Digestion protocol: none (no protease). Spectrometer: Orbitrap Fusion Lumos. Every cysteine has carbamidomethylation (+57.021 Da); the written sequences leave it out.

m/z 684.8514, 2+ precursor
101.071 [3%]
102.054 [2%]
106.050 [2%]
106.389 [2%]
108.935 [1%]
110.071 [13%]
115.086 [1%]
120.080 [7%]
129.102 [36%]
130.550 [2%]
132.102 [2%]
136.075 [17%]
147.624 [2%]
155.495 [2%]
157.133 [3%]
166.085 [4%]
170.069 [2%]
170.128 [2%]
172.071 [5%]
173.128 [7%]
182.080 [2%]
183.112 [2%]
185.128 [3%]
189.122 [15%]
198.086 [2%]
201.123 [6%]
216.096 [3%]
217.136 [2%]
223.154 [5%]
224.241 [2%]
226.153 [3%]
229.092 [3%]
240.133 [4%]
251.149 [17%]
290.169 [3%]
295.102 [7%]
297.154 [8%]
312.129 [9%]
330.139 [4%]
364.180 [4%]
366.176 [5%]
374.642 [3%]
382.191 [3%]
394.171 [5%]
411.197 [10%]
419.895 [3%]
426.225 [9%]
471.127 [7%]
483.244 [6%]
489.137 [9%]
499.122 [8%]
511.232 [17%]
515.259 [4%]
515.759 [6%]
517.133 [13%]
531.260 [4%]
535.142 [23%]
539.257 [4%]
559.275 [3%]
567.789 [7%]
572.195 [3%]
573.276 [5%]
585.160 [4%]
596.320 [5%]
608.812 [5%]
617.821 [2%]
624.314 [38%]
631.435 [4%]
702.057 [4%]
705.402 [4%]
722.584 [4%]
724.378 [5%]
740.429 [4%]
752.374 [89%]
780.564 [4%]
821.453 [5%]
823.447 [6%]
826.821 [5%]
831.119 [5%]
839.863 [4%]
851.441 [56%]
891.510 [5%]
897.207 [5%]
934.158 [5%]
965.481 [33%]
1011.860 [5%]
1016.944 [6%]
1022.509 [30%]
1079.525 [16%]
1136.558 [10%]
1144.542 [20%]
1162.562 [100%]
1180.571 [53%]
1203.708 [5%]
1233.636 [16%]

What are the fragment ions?
101.071: immonium Q | 102.054: immonium E | 110.071: immonium H | 172.071: int. NG | 173.128: int. TV-CO | 183.112: int. TV-H2O | 189.122: y2+ | 198.086: int. GGT-H2O | 201.123: int. TV | 216.096: int. GGT | 223.154: a2+ | 229.092: int. NGG | 251.149: b2+ | 290.169: y3+ | 330.139: int. NGGT | 364.180: b3-H2O+ | 382.191: b3+ | 426.225: b7++ | 483.244: b8++ | 511.232: b4+ | 531.260: b10-H2O++ | 596.320: a5+ | 624.314: b5+ | 724.378: a6+ | 752.374: b6+ | 823.447: a7+ | 851.441: b7+ | 965.481: b8+ | 1022.509: b9+ | 1079.525: b10+ | 1162.562: b11-H2O+ | 1180.571: b11+

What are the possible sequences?
HLMEIQVNGGTVA, probability 99%

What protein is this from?
Large ribosomal subunit protein uL3 (RPL3, P39023, Homo sapiens), residues 179 to 191.

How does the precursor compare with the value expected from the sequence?
The expected m/z is 684.8506, making the error +1.1 ppm.

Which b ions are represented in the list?
b2, b3, b4, b5, b6, b7, b8, b9, b10 and b11.